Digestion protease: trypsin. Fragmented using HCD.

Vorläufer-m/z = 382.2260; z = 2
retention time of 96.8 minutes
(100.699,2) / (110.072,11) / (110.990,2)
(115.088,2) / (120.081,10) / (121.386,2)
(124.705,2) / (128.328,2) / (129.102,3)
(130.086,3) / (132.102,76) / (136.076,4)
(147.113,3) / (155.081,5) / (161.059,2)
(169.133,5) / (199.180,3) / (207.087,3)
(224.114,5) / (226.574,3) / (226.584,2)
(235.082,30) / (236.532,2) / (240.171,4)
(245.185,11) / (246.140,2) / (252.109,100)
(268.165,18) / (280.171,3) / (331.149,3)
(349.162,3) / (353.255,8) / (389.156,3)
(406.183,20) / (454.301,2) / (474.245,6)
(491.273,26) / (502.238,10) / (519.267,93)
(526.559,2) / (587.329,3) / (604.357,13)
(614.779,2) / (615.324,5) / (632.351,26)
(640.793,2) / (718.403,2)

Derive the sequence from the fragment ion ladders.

The uncharged mass of the precursor at m/z 382.2260 (2+) is 762.437 Da.

b series (read from the N-terminus; start 1.007, a proton):
b2 252.109: +251.102 = maybe H + N; order not shown
b3 349.162: +97.053 = P
b4 406.183: +57.021 = G
b5 519.267: +113.084 = L/I
b6 632.351: +113.084 = L/I
From the last b ion up to MH+ less water: 113.08 = L/I

That gives [251.102]PGLLL; these steps do not settle the rest. Mass does not tell L from I, so L stands for either.

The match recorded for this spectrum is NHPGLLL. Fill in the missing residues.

251.102 = NH (calculated 251.102)
Peptide mass: 762.439 Da (calculated).

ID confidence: fairly high, 95%
Peaks accounted for: 110.072 imm(H), 132.102 y_1+, 155.081 int PG, 224.114 a_2+, 235.082 b_2-NH3+, 245.185 y_2+, 252.109 b_2+, 268.165 int PGL, 331.149 b_3-H2O+, 349.162 b_3+, 389.156 b_4-NH3+, 406.183 b_4+, 491.273 a_5+, 502.238 b_5-NH3+, 519.267 b_5+, 604.357 a_6+, 615.324 b_6-NH3+, 632.351 b_6+